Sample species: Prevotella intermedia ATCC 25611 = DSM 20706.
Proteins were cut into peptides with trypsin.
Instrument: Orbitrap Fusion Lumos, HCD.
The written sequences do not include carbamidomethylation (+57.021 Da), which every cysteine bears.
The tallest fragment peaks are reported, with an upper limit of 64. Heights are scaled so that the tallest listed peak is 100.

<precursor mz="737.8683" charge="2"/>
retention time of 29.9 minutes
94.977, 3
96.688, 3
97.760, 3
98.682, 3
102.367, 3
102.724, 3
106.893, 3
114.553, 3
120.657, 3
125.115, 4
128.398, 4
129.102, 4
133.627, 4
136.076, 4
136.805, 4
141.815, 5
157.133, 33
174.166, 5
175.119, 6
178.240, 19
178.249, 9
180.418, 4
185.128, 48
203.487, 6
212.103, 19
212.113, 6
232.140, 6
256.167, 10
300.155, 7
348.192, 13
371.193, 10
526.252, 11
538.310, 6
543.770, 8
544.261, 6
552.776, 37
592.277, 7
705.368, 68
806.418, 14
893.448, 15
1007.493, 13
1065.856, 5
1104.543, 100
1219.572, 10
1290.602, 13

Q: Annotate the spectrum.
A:
- y1 +R, 175.119
- y2 +G, 232.140
- y6, 705.368
- y7 +T, 806.418
- y8 +S, 893.448
- y9 +N, 1007.493
- y10 +P, 1104.543
- y10²⁺, 552.776
- y11 +D, 1219.572
- y12 +A, 1290.602
- b2 +AL, 185.128
- b3 +A, 256.167
- b4 +D, 371.193
- y10-H2O²⁺, 543.770
- y10-NH3²⁺, 544.261
- a2, 157.133
- internal PN, 212.103
- internal LAD, 300.155

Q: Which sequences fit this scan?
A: ALADPNSTPQTFGR - confident